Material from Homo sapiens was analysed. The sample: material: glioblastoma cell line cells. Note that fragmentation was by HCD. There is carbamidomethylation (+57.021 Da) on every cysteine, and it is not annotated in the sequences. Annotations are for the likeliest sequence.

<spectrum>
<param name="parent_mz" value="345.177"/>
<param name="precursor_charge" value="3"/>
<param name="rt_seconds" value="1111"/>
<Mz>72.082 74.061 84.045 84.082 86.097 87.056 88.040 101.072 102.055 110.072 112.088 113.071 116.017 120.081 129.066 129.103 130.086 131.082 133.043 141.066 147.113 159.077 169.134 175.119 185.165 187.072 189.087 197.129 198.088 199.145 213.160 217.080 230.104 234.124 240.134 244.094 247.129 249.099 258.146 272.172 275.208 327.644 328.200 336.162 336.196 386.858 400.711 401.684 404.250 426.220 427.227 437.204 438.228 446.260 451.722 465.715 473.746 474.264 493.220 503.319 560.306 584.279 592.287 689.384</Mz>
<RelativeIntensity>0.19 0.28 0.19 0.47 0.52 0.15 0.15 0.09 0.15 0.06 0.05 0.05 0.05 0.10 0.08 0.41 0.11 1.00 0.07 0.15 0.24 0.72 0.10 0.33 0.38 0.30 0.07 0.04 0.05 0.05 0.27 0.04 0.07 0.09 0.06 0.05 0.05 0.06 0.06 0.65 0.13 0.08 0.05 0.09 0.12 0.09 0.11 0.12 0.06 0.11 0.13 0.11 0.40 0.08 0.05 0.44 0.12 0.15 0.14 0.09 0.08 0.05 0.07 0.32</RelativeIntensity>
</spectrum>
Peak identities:
ion	m/z
y1 +K	147.113
y1^2	74.061
y2 +K	275.208
y3 +E	404.250
y4 +V	503.319
y6 +GE	689.384
y8^2 +GE	438.228
y9^2 +A	473.746
b2 +SA	159.077
y1-18	129.103
y1-17	130.086
y7-18^2	400.711
b2-18	141.066
b3-18	198.088
a2	131.082
internal-GEG	244.094
imm(V)	72.082
imm(E-18)	84.045
imm(K-17)	84.082
imm(E)	102.055
Match: SAGEGEVEKK
Confidence: high, 99%
Mods: none
Formula: C42H72N12O18
Theoretical neutral mass: 1032.5088 Da
Explained intensity: 47%
From protein: Spliceosome-associated protein CWC27 homolog (CWC27, Q6UX04)
Observed mass: 1032.509 Da
Residues the ladder does not order: G3-E4, G5-E6